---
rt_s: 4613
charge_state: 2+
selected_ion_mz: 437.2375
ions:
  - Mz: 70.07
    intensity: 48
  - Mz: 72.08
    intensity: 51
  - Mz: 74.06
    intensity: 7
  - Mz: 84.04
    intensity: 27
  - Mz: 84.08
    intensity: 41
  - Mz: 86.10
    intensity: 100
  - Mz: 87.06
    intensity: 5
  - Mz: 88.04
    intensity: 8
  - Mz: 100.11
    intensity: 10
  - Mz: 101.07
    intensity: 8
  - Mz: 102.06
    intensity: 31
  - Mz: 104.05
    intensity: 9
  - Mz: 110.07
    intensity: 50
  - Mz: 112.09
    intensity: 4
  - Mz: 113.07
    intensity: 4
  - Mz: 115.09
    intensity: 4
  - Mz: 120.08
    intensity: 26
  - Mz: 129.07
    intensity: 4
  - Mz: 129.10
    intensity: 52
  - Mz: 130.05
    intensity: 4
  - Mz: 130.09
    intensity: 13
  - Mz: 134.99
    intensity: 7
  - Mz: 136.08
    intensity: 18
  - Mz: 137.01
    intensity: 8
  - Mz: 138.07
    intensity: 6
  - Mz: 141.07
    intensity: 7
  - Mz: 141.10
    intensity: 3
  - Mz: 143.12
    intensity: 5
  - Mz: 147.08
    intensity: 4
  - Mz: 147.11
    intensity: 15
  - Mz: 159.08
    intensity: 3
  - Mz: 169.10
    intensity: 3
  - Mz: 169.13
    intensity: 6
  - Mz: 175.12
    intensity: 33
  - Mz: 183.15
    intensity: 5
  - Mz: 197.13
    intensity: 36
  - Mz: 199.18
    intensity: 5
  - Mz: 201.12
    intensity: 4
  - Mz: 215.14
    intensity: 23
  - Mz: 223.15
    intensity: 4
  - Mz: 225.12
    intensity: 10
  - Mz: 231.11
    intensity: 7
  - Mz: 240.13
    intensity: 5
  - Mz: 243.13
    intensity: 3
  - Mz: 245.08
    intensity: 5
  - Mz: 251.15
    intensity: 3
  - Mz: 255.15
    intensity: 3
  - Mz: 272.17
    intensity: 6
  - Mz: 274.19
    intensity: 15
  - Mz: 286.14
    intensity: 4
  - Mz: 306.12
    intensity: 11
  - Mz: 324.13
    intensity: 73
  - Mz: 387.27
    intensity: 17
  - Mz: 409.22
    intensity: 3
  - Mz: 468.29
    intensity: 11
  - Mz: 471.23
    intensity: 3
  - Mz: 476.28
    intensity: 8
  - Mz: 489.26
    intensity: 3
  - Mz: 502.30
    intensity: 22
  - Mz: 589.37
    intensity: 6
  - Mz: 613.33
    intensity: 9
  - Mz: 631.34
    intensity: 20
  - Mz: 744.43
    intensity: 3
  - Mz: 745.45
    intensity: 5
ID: ELEDLVR (confident)
Modifications: none
Formula: C37H64N10O14
Calculated mass: 872.4603 Da
Explained intensity: 39%
Bonds covered: 6 of 6
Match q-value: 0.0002
Neutral mass: 872.460 Da
Stretches of unproven order: none
Annotated peaks:
72.08	immonium V
84.04	immonium E-H2O
86.10	immonium L/I
88.04	immonium D
102.06	a1
112.09	immonium R-NH3
175.12	y1
215.14	a2
225.12	b2-H2O
243.13	b2
274.19	y2
387.27	y3
502.30	y4
613.33	y5-H2O
631.34	y5
744.43	y6

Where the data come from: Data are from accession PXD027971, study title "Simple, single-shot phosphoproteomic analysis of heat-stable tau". Species in the dataset: Macaca mulatta and Rattus norvegicus. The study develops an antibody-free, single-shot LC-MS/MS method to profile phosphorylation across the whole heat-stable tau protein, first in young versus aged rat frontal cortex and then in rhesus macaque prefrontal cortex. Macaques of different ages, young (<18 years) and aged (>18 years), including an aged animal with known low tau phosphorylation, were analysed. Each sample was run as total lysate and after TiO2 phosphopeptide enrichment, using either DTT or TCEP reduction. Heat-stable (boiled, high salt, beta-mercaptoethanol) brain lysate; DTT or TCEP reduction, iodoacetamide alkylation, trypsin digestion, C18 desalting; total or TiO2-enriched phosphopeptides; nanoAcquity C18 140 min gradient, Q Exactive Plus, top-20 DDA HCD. Recorded for this sample: material: dorsolateral prefrontal cortex; time: 25.3 years of age; age group: aged; extract: heat-stable fraction, total lysate (unenriched). Peptides were produced with trypsin as the protease.